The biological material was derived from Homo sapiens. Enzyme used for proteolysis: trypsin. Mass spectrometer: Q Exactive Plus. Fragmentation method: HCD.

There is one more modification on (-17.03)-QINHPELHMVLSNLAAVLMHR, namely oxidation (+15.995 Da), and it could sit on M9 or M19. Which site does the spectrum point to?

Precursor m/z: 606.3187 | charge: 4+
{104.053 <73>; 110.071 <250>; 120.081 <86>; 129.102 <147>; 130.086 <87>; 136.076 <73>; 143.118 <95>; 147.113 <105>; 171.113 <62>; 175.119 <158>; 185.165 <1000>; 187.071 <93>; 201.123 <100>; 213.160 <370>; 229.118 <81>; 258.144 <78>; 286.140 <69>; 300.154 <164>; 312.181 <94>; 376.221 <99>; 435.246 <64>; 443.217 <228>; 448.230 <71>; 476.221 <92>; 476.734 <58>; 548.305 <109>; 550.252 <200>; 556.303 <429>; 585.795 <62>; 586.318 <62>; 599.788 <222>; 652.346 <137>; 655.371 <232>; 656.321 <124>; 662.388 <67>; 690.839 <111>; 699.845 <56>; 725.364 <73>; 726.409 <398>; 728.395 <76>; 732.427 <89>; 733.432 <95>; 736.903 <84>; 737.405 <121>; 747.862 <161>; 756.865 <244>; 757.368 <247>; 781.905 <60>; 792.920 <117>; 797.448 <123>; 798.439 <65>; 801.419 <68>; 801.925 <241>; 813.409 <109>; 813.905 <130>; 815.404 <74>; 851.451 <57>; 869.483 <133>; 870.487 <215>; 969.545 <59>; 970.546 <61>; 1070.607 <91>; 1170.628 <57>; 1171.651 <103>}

The modified site is M9, giving (-17.03)-QINHPELHM(+15.99)VLSNLAAVLMHR. ion(s): y4+ at 556.303, y6+ at 726.409 and b13++ at 756.865 | fits: M9 | does not fit: M19.

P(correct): 99%
Annotated peaks: 104.05 is imm(M); 110.07 is imm(H); 175.12 is y1+; 312.18 is y2+; 443.22 is y3+; 448.23 is a4+; 476.22 is b4+; 476.73 is b8++; 550.25 is b9++; 556.30 is y4+; 599.79 is b10++; 655.37 is y5+; 656.32 is b11++; 662.39 is y12++; 690.84 is b12-H2O++; 699.85 is b12++; 726.41 is y6+; 747.86 is b13-H2O++; 756.87 is b13++; 757.37 is b13++ M+1; 797.45 is y7+; 813.41 is b14++; 813.91 is b14++ M+1; 815.40 is b7+